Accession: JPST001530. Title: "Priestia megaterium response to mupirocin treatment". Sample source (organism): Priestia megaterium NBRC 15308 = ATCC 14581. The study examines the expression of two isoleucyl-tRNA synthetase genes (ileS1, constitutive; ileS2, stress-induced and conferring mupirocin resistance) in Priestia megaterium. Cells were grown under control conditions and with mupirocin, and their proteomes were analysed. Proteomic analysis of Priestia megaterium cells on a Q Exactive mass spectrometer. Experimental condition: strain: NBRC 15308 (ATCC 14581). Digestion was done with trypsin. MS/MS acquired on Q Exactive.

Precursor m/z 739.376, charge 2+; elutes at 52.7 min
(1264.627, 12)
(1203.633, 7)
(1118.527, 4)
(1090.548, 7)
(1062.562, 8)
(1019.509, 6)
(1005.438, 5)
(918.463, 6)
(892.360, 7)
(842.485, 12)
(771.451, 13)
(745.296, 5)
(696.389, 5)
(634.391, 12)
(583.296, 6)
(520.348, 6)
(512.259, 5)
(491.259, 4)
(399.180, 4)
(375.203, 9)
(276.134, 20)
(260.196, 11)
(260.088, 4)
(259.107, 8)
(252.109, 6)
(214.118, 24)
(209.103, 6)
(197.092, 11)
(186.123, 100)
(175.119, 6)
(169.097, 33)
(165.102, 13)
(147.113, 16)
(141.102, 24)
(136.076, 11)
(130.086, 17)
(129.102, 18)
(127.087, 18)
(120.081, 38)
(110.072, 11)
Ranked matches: {"NVSDGYAHNFLLK": "99%"}
Monoisotopic mass: 1476.7361 Da
Matched intensity: 65%
Bond coverage: 8 of 12
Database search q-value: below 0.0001
Source protein: Large ribosomal subunit protein bL9 (rplI, A0A0B6AQZ8)
Residues: 20-32
Measured neutral mass: 1476.737 Da
Order not fixed by the main ion series: N1-V2, S3-D4, G5-Y6, F10-L11
Interpreted peaks:
- 110.072: immonium H
- 120.081: immonium F
- 129.102: y1-H2O
- 130.086: y1-NH3
- 136.076: immonium Y
- 147.113: y1
- 186.123: a2
- 197.092: b2-NH3
- 209.103: internal AH
- 214.118: b2
- 252.109: internal HN
- 260.088: internal SDG
- 260.196: y2
- 375.203: internal NFL
- 512.259: internal HNFL
- 520.348: y4
- 634.391: y5
- 771.451: y6
- 842.485: y7
- 1062.562: y9
- 1264.627: y11